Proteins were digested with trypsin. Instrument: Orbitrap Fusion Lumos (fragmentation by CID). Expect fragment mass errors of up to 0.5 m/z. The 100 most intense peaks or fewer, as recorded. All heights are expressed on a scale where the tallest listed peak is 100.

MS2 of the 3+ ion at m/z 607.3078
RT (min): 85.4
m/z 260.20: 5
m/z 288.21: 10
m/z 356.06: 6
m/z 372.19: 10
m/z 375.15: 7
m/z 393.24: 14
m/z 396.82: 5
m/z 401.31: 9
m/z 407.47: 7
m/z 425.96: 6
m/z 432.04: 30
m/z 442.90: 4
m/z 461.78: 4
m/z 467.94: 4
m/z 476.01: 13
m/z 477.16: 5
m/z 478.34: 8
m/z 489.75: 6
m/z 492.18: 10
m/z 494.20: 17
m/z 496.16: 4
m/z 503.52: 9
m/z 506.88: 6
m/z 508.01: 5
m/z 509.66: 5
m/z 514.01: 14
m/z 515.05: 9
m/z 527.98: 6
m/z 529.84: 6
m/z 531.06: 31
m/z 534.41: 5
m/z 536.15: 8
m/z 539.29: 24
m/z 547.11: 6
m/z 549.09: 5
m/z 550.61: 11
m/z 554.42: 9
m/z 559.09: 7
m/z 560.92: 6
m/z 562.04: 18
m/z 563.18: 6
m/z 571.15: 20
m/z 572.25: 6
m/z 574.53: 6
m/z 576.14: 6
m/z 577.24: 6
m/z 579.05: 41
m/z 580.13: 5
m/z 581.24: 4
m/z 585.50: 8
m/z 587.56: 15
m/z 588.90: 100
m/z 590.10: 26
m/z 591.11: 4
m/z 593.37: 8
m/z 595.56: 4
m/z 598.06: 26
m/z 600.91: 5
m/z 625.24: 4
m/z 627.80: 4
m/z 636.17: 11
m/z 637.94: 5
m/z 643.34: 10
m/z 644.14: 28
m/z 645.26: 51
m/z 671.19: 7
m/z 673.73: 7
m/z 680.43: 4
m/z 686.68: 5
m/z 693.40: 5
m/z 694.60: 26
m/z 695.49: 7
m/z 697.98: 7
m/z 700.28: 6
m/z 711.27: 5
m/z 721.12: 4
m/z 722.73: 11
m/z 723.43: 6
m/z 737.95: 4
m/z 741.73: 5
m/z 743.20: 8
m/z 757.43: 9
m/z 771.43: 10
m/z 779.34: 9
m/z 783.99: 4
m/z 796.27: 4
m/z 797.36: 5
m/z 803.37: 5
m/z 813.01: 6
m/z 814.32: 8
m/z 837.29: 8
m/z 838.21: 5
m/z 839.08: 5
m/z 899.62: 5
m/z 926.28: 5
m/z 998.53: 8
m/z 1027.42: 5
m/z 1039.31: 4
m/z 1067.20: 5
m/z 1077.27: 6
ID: MYHQTMDVAVLVGDLK, 99%
Calculated mass: 1818.9008 Da | Matched intensity: 34% | Bonds covered: 5 of 15 | Protein: Harmonin (Ush1c, Q9ES64) | Taxon: Mus musculus | Neutral mass: 1818.902 Da | Order not shown by the fragments: M1-V8, V12-G13, D14-K16
Identified fragments:
m/z 375.15: y3
m/z 531.06: y5
m/z 644.14: y6
m/z 743.20: y7
m/z 372.19: y7^2+
m/z 814.32: y8
m/z 503.52: b8^2+
m/z 1077.27: b9
m/z 539.29: b9^2+
m/z 588.90: b10^2+
m/z 645.26: b11^2+
m/z 636.17: b11-18^2+
m/z 432.04: y4 or b3
m/z 694.60: y13^2+ or b12^2+